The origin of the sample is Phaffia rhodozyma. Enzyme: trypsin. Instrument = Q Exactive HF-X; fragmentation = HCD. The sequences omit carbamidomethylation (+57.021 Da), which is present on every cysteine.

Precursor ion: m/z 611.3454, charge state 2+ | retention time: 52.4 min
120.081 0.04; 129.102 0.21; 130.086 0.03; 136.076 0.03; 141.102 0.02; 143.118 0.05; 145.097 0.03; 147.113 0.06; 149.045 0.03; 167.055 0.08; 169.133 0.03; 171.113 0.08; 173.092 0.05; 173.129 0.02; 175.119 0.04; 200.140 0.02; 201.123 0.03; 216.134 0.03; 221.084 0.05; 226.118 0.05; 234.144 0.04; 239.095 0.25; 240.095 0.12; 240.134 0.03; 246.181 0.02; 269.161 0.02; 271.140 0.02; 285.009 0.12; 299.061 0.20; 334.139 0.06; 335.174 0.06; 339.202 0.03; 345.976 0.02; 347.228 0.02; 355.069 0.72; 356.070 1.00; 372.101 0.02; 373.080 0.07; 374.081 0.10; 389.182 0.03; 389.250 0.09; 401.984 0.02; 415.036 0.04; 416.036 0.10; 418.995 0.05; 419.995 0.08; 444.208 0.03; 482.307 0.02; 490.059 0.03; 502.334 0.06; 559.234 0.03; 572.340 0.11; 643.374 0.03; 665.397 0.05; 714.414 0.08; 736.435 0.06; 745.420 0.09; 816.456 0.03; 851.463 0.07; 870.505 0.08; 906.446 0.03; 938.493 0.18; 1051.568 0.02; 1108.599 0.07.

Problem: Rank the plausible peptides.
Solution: IGISDAYLK[GG]K (very high, 99%)

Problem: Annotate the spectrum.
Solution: y1-H2O at 129.102 | y7 at 938.493 | y2 at 389.250 | b2 at 171.113 | y6 at 851.463 | y9 at 1108.599 | y1 at 147.113 | y5 at 736.435 | y3 at 502.334 | y4 at 665.397 | a2 at 143.118 | y1-NH3 at 130.086 | imm Y at 136.076 | y8 at 1051.568

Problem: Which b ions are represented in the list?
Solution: b2.